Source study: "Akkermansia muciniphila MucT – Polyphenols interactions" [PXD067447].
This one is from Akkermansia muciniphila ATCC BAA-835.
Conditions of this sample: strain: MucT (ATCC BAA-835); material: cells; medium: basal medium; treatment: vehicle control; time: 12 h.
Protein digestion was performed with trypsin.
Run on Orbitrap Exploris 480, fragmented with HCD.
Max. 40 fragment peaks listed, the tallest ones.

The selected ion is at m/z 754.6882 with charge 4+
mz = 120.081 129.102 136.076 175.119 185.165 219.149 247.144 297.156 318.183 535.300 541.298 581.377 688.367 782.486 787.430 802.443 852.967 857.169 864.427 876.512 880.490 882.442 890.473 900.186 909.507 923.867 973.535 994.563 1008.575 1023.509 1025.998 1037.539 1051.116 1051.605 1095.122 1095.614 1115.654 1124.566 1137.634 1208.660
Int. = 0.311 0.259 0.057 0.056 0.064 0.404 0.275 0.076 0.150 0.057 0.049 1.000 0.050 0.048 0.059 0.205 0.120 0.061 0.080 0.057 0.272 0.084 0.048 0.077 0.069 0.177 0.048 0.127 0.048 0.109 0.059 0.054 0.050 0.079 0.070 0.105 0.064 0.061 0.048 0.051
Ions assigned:
175.12: y_1+
581.38: y_5+
880.49: y_8+
1008.58: y_9+
1137.63: y_10+
1208.66: y_11+
802.44: y_15++
535.30: y_15+++
852.97: y_16++
909.51: y_17++
994.56: y_19++
1051.12: y_20++
876.51: y_25+++
900.19: y_26+++
923.87: y_27+++
247.14: b_2+
318.18: b_3+
688.37: b_7+
787.43: b_8+
219.15: a_2+
297.16: internal PAQ
120.08: imm(F)
ID: VFAAGELVKLGLITPAQVAEKPSDPPIVR, confident
Formula: C139H231N35O39 | Monoisotopic mass: 3014.7168 Da | Precursor mass error: +2.3 ppm | Intensity explained: 73% | Protein match: Xaa-Pro aminopeptidase (Amuc_1106, B2UR47) | Position in protein: 320-348 | Taxon: Akkermansia muciniphila | Observed mass: 3014.724 Da